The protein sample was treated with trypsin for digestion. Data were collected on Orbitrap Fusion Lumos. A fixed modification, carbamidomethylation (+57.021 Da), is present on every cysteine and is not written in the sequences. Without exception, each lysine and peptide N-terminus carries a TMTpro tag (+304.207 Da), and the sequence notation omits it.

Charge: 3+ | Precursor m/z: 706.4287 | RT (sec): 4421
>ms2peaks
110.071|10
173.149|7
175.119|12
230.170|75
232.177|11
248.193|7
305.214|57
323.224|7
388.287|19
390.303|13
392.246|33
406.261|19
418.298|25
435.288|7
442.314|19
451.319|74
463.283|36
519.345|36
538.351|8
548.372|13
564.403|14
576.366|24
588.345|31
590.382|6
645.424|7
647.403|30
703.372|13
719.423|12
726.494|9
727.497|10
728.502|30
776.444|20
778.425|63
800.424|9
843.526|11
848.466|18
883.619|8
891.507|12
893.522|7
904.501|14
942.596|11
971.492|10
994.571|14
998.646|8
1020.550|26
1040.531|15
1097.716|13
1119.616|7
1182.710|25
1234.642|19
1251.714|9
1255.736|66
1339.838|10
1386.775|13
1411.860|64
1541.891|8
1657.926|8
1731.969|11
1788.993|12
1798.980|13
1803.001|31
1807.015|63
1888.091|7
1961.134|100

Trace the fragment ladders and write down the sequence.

Precursor at m/z 706.4287 and 3+, hence neutral mass 2116.264 Da.

y series read C-terminus first; origin at water plus a proton (19.018):
y1 451.319: +432.301 = K(+304.21)
y2 883.619: +432.300 = K(+304.21)
y3 998.646: +115.027 = D
y4 1097.716: +99.070 = V
y6 1339.838: +242.122 = possibly E + L/I
y8 1541.891: +202.053 = possibly D + S
Final y -> MH+: 575.38 = an unassigned stretch

b ions in order from the N-terminus, measured from a proton (1.007):
b1 392.246: +391.239 = S with the terminal +304.21
b2 463.283: +71.037 = A
b3 576.366: +113.083 = L/I
b5 778.425: +202.059 = possibly A + M, or D + S
b6 891.507: +113.082 = L/I
b7 1020.550: +129.043 = E
b8 1119.616: +99.066 = V
b9 1234.642: +115.026 = D
Last b ion to whole peptide (MH+, less water): 864.62 = tentatively K(+304.21) + K(+304.21)

Combined: SAL[202.059]LEVDKK. These steps give only the mass of each gap. Leu and Ile weigh the same, so both are written L.

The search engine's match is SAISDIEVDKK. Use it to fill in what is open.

The gap of 202.059 is SD, calculated 202.059.
Total: 2116.256 Da calculated, 2116.264 Da from the precursor.

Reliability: very strong, 99%
Peak labels:
ion	m/z
y1	451.319
y2	883.619
y2²⁺	442.314
y3	998.646
y4	1097.716
y6	1339.838
y8	1541.891
b1	392.246
b2	463.283
b3	576.366
b5	778.425
b6	891.507
b7	1020.550
b8	1119.616
b9	1234.642
y7-NH3²⁺	719.423
a2	435.288
a3	548.372
int VDK	647.403
int EVDK	776.444
cleaved tag	305.214